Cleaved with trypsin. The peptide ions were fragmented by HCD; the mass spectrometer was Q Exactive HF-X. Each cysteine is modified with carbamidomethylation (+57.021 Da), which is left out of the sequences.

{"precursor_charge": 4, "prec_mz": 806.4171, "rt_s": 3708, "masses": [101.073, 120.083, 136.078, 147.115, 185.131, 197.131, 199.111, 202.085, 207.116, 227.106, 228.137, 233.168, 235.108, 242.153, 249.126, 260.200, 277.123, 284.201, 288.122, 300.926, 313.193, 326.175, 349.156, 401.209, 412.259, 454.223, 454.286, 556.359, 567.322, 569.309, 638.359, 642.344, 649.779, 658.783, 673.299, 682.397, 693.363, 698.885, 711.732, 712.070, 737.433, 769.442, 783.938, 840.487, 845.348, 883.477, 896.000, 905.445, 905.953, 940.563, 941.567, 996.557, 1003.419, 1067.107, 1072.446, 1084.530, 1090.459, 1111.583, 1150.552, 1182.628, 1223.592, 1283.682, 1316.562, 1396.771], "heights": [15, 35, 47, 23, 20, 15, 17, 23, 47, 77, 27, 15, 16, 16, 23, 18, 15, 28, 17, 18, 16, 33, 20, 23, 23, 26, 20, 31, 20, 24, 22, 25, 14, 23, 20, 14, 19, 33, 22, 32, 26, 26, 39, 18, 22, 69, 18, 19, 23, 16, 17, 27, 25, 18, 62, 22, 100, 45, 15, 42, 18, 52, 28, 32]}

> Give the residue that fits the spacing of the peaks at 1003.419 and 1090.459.
It works out to 87.040, which fits serine (S) (residue mass 87.032).

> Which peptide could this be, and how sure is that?
AYATHEGDTGSPEVQIAVLTADINSLN(deam)GHLK - 98%

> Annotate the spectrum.
147.115 y1, 260.200 y2, 454.286 y4, 569.309 y5, 682.397 y6, 228.137 y6+++, 769.442 y7, 883.477 y8, 996.557 y9, 1111.583 y10, 1182.628 y11, 1283.682 y12, 642.344 y12++, 1396.771 y13, 698.885 y13++, 783.938 y15++, 840.487 y16++, 1067.107 y20++, 711.732 y20+++, 235.108 b2, 673.299 b6, 845.348 b8, 1003.419 b10, 1090.459 b11, 1316.562 b13, 658.783 b13++, 896.000 y17-NH3++, 1072.446 b11-H2O, 649.779 b13-H2O++, 905.445 b18-NH3++, 207.116 a2, 185.131 internal IA, 199.111 internal PE-CO, 202.085 internal NS, 227.106 internal PE, 242.153 internal QI, 284.201 internal IAV, 288.122 internal TAD, 313.193 internal QIA, 326.175 internal PEV, 401.209 internal LTAD, 412.259 internal VQIA, 567.322 internal PEVQI, 638.359 internal PEVQIA, 101.073 immonium Q, 136.078 immonium Y, 712.070 y20+++ iso1, 905.953 b18-NH3++ iso1

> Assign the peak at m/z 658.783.
The peak at m/z 658.783 is assigned to b13++, which represents the first 13 residues (AYATHEGDTGSPE), charge 2+.

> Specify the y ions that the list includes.
y1, y2, y4, y5, y6, y7, y8, y9, y10, y11, y12, y13, y15, y16 and y20.